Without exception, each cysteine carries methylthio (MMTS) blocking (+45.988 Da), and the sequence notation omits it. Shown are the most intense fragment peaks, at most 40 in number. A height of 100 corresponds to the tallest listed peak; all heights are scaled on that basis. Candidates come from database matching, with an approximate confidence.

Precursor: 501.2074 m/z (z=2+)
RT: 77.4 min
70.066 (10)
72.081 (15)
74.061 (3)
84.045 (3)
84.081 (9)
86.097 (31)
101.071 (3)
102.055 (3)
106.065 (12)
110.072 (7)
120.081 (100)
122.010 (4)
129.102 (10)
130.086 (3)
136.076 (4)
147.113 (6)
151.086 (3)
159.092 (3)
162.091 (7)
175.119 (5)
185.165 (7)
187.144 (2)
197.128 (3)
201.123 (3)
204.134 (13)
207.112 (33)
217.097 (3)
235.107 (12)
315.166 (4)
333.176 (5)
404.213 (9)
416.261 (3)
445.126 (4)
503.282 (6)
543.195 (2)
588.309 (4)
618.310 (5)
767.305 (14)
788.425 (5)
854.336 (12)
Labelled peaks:
ion	m/z
y1+ +K	147.113
y2+ +G	204.134
y3+ +E	333.176
y4+ +A	404.213
y5+ +V	503.282
y6+ +D	618.310
y7+ +C	767.305
y8+ +S	854.336
b2+ +FS	235.107
y1-H2O+	129.102
y1-NH3+	130.086
y3-H2O+	315.166
b2-H2O+	217.097
a2+	207.112
imm. V	72.081
imm. E-H2O	84.045
imm. K-NH3	84.081
imm. E	102.055
imm. F	120.081
Best hit: FSCDVAEGK (confident)
Modified residues: only the fixed ones; Mass error: +0.8 ppm; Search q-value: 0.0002; Source protein: Glycogen debranching enzyme (AGL, P35573); Organism: Homo sapiens; Neutral mass: 1000.400 Da

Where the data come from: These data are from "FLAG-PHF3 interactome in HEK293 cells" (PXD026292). Taxon: Homo sapiens. Conditions of this sample: strain: HEK293T; material: cells (anti-FLAG immunoprecipitate); time: 48 h after transfection; extract: glycine eluate, trypsin digest. Proteolysis: trypsin. Note that the data were acquired on Q Exactive with HCD fragmentation.